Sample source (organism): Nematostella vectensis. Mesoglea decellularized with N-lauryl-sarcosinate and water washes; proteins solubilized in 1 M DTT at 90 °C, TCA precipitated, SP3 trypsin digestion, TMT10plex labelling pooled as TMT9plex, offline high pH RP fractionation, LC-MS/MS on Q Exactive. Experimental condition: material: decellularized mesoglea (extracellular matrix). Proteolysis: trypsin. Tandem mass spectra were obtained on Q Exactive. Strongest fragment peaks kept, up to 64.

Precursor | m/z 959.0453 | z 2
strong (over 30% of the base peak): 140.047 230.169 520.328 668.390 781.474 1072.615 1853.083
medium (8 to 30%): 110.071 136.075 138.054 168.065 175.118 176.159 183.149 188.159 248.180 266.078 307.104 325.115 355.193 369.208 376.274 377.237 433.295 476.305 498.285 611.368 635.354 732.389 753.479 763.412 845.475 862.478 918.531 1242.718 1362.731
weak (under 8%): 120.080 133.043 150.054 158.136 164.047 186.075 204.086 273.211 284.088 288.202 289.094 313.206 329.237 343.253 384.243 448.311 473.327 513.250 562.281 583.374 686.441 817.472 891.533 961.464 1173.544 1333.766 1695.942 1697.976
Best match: [+229.1629]-M[+15.9949]ANLGIPIVQDSGK[+229.1629]
Chance of being right: 99%
Also possible: none close
Mods: a TMT 6/10/11-plex tag on the N-terminus, oxidation on M1 and a TMT 6/10/11-plex tag on K14 | Calculated monoisotopic mass: 1916.0807 Da | Termini: one end was not made by the enzyme
Fragment matches:
* 230.17 = intact tag
* 1072.62 = y8+
* 520.33 = y3+
* 781.47 = b6-CH4SO+
* 668.39 = b5-CH4SO+
* 376.27 = y1+
* 498.29 = b3-CH4SO+
* 1242.72 = y10+
* 862.48 = y6+
* 611.37 = b4-CH4SO+
* 732.39 = b5+
* 845.48 = b6+
* 433.30 = y2+
* 763.41 = y5+
* 635.35 = y4+
* 562.28 = b3+
* 1333.77 = b11-CH4SO+
* 384.24 = b2-CH4SO+
* 817.47 = a6+